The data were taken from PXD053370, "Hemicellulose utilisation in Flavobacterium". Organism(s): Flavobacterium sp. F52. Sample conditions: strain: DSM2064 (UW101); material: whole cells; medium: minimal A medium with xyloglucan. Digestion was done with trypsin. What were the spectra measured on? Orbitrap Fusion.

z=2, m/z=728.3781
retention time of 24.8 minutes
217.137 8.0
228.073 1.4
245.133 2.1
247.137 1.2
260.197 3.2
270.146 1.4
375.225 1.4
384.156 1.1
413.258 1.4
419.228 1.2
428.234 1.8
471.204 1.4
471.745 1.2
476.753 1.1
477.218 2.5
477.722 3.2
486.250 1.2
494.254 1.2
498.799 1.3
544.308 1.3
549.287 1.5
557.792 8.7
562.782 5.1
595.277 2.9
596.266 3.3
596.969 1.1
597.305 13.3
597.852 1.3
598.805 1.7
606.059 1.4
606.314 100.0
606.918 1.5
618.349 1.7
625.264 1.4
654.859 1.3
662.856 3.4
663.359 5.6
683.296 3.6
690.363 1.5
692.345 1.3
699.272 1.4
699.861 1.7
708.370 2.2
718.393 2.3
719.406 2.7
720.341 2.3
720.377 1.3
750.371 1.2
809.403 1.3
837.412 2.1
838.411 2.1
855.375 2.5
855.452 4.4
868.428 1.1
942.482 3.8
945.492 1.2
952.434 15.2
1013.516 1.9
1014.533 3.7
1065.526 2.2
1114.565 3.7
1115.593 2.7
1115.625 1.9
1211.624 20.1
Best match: MIPTASHTLEDIK
Match probability: 0.99
Mods: none
Calculated monoisotopic mass: 1454.7439 Da
Mass error: -1.6 ppm
Share of listed intensity explained: 67%
Backbone bonds with an ion: 10 of 12
Measured neutral mass: 1454.742 Da
Order taken from the database: T8-L9, I12-K13
Ions assigned:
217.137 8.0 (a2)
228.073 1.4 (unknown)
245.133 2.1 (b2)
247.137 1.2 (unknown)
260.197 3.2 (y2)
270.146 1.4 (internal PTA)
375.225 1.4 (y3)
384.156 1.1 (unknown)
413.258 1.4 (unknown)
419.228 1.2 (y7-H2O++)
428.234 1.8 (y7++)
471.204 1.4 (unknown)
471.745 1.2 (y8++)
476.753 1.1 (b9++)
477.218 2.5 (unknown)
477.722 3.2 (unknown)
486.250 1.2 (y4-H2O)
494.254 1.2 (unknown)
498.799 1.3 (unknown)
544.308 1.3 (unknown)
549.287 1.5 (y10-NH3++)
557.792 8.7 (y10++)
562.782 5.1 (unknown)
595.277 2.9 (internal PTASHT)
596.266 3.3 (unknown)
596.969 1.1 (unknown)
597.305 13.3 (y11-H2O++)
597.852 1.3 (unknown)
598.805 1.7 (unknown)
606.059 1.4 (unknown)
606.314 100.0 (y11++)
606.918 1.5 (unknown)
618.349 1.7 (unknown)
625.264 1.4 (unknown)
654.859 1.3 (unknown)
662.856 3.4 (y12++)
663.359 5.6 (unknown)
683.296 3.6 (unknown)
690.363 1.5 (unknown)
692.345 1.3 (unknown)
699.272 1.4 (unknown)
699.861 1.7 (unknown)
708.370 2.2 (unknown)
718.393 2.3 (y6)
719.406 2.7 (unknown)
720.341 2.3 (b7-H2O)
720.377 1.3 (unknown)
750.371 1.2 (unknown)
809.403 1.3 (unknown)
837.412 2.1 (unknown)
838.411 2.1 (unknown)
855.375 2.5 (unknown)
855.452 4.4 (y7)
868.428 1.1 (unknown)
942.482 3.8 (y8)
945.492 1.2 (unknown)
952.434 15.2 (unknown)
1013.516 1.9 (y9)
1014.533 3.7 (unknown)
1065.526 2.2 (unknown)
1114.565 3.7 (y10)
1115.593 2.7 (unknown)
1115.625 1.9 (unknown)
1211.624 20.1 (y11)